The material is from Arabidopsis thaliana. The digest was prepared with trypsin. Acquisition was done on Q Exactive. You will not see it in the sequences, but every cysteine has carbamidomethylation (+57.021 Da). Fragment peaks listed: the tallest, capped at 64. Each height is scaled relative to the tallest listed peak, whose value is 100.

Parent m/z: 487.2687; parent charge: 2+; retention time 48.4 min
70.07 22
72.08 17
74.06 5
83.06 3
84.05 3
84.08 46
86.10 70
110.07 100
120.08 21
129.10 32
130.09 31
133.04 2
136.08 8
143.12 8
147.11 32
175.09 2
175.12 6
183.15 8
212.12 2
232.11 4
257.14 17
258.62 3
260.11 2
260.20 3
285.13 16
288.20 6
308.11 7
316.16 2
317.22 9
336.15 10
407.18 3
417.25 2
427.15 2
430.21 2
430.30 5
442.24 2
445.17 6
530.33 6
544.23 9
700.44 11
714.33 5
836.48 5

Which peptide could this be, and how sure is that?
1. HFCVLGLK, almost certain, 99%

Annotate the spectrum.
147.11 is y1, 260.20 is y2, 317.22 is y3, 430.30 is y4, 836.48 is y7, 285.13 is b2, 445.17 is b3, 544.23 is b4, 714.33 is b6, 129.10 is y1-H2O, 130.09 is y1-NH3, 427.15 is b3-H2O, 257.14 is a2, 232.11 is CV-CO internal, 260.11 is CV internal, 308.11 is FC internal, 407.18 is FCV internal, 430.21 is CVLG internal, 72.08 is imm. V, 84.08 is imm. K-NH3, 86.10 is imm. L/I, 110.07 is imm. H, 120.08 is imm. F, 133.04 is imm. C(cam)